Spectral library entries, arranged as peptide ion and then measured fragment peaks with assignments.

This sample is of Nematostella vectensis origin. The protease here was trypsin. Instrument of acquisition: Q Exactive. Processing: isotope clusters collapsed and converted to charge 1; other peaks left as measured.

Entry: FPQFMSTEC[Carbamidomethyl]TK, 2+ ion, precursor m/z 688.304
101.071 41 immonium Q
102.055 12 immonium E
104.053 15 immonium M
110.072 26
115.087 19
120.081 48 immonium F
129.066 6
129.102 40 y1-H2O+
130.086 12 y1-NH3+
133.043 21 immonium C(cam)
136.076 24
143.118 7
147.113 21 y1+
157.133 7
159.092 22
162.022 5
169.097 6
169.134 10
171.076 3
173.056 9
175.120 13
178.053 3
179.049 29
182.081 8
184.072 6
185.092 6
185.128 5
187.144 63
197.128 14
198.124 9
199.180 11
200.139 8
201.123 7
210.025 6
215.140 10
217.134 38 a2+
218.152 5
226.119 58
227.176 20
230.077 7
230.095 8
244.092 5
244.129 5
244.166 23
245.129 26 b2+
248.139 5
248.161 8 y2+
263.142 14
275.081 16
290.081 10
296.045 5
302.171 8
328.164 5
331.124 7
344.120 28
347.124 3
355.175 10 b3-H2O+
362.181 7
373.187 34 b3+
388.164 5
408.188 22 y3+
409.205 8
412.182 10
429.209 8
433.219 11
440.177 6
444.211 6
448.232 3
457.205 17
459.202 6
459.263 22
492.261 7
504.246 9
525.268 6
537.232 10 y4+
576.292 8
637.301 6
638.282 18 y5+
670.367 11
678.323 6
705.331 17
725.313 53 y6+
806.381 65
856.351 52 y7+
901.448 4
919.465 67
938.534 5
1003.422 92 y8+
1009.563 17
1032.546 11
1113.467 29 y9-H2O+
1114.458 30 y9-NH3+
1122.521 4
1131.479 37 y9+
1160.462 12
1211.505 24
1219.583 28
1228.533 100 y10+
1375.596 34 precursor+
2033.936 8
How sure: very high

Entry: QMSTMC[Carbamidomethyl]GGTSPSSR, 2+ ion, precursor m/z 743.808
104.054 6 immonium M
110.071 4
129.102 29
143.082 5
153.065 4
159.091 6
166.097 6
167.082 36
171.076 6
175.119 19 y1+
184.109 28
186.124 8
214.101 8
232.112 24 a2+
242.095 17 b2-H2O+
244.196 3
260.107 18 b2+
262.152 5 y2+
302.116 4
329.128 5 b3-H2O+
347.140 4 b3+
387.132 4
389.253 4
395.141 19
412.198 6
413.149 35
429.218 5
431.162 17 b4-NH3+
441.228 4
446.238 35 y4+
454.696 4 y9++
533.271 18 y5+
543.213 4
544.197 4
575.334 19
597.315 15
634.316 6 y6+
691.339 19 y7+
725.805 7
726.413 5
734.803 63 precursor-H2O++
738.977 5
748.359 80 y8+
890.364 4
908.390 100 y9+
1039.425 34 y10+
1140.476 17 y11+
1161.926 5
1227.508 62 y12+
How sure: very high